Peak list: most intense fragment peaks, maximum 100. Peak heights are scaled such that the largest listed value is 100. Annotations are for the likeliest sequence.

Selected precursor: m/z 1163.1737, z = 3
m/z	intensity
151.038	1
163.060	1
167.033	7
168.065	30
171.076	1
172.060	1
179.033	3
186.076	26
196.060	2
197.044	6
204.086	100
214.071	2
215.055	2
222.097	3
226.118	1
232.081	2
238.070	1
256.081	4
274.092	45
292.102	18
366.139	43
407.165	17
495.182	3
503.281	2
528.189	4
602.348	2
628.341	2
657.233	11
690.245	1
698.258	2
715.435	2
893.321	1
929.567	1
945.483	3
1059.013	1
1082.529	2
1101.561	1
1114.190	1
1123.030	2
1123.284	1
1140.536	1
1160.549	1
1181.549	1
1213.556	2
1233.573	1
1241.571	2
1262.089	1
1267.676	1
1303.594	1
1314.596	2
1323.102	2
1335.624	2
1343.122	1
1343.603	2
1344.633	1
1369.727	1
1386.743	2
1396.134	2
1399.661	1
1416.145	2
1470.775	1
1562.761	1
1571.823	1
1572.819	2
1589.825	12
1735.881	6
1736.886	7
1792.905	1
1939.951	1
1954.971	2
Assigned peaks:
* 503.28 = y4+
* 602.35 = y5+
* 715.44 = y6+
* 929.57 = y8+
* 168.07 = HexNAc-2H2O oxonium
* 186.08 = HexNAc-H2O oxonium
* 204.09 = HexNAc oxonium
* 274.09 = NeuAc-H2O oxonium
* 292.10 = NeuAc oxonium
* 366.14 = HexHexNAc oxonium
* 528.19 = Hex2HexNAc oxonium
* 657.23 = HexHexNAcNeuAc oxonium
* 1059.01 = Y4++
* 1386.74 = Y0+
* 1589.83 = Y1+
* 1735.88 = Y1+Fuc+
* 1792.91 = Y2+
* 1954.97 = Y3+
* 1736.89 = Y1+Fuc+ isotope
ID: EVN(+2100.76)DTLLVNELK, probability 90%
Mods: an N-glycan of composition HexNAc5Hex4Fuc1NeuAc1 on N3
Elemental formula: C141H235N21O79
Precursor error: -0.7 ppm
Share of listed intensity explained: 75%
Bond coverage: 4 of 11
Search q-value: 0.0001
Neutral mass: 3486.499 Da
Residues the ladder does not order: E1-D4, T5-L6, N9-K12

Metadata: Digest: trypsin. The method of fragmentation was HCD.